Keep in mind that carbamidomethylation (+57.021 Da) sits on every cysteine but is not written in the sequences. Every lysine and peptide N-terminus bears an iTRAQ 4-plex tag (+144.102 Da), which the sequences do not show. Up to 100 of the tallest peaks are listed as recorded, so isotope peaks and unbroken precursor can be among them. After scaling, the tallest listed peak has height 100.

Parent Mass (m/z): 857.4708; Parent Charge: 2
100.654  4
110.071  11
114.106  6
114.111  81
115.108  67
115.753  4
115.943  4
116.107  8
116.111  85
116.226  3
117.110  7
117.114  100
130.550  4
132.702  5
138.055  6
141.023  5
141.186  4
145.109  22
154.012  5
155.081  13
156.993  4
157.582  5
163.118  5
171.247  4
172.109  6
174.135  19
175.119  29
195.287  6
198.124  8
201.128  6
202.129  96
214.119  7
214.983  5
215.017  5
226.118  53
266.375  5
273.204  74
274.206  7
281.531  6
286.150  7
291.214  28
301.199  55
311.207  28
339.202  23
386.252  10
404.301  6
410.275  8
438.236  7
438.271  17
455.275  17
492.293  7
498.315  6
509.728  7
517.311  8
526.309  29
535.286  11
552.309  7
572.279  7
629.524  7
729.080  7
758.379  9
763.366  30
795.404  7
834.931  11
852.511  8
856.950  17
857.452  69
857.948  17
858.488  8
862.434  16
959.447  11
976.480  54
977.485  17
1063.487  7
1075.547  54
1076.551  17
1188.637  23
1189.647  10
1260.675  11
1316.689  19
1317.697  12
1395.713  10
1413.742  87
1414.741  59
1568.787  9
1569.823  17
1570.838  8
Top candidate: GVPGAIVNVSSQASQR (prob. 0.99)
Modifications: only the fixed ones
Elemental formula: C69[13C]3H124N23[15N]O24
Share of listed intensity explained: 74%
Bond coverage: 10 of 15
Protein match: L-xylulose reductase (Dcxr, Q91X52)
Location: 126-141
Species: Mus musculus
Neutral mass: 1712.927 Da
Ion assignments: reporter (114.11), reporter (114.11), reporter (115.11), reporter (116.11), reporter (116.11), reporter (117.11), reporter (117.11), whole tag (145.11), int(PG) (155.08), a(1) (174.14), y(1) (175.12), b(1) (202.13), int(VN) (214.12), int(PGA) (226.12), a(2) (273.20), a(2) M+1 (274.21), y(2)-NH3 (286.15), b(2) (301.20), int(PGAI) (339.20), int(PGAIV) (438.27), b(4) (455.28), a(5) (498.32), b(5) (526.31), int(PGAIVN) (552.31), y(5)-NH3 (572.28), y(7) (763.37), b(8) (852.51), y(8) (862.43), y(9)-NH3 (959.45), y(9) (976.48), y(9) M+1 (977.49), y(10) (1075.55), y(10) M+1 (1076.55), y(11) (1188.64), y(11) M+1 (1189.65), y(13) (1316.69), y(13) M+1 (1317.70), y(14)-H2O (1395.71), y(14) (1413.74), y(14) M+1 (1414.74)

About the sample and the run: Species sampled: Mus musculus. Conditions of this sample: material: sperm; itraq mix: Cmtm4 knockout and wild type. Digestion protease: trypsin. The instrument was Q Exactive.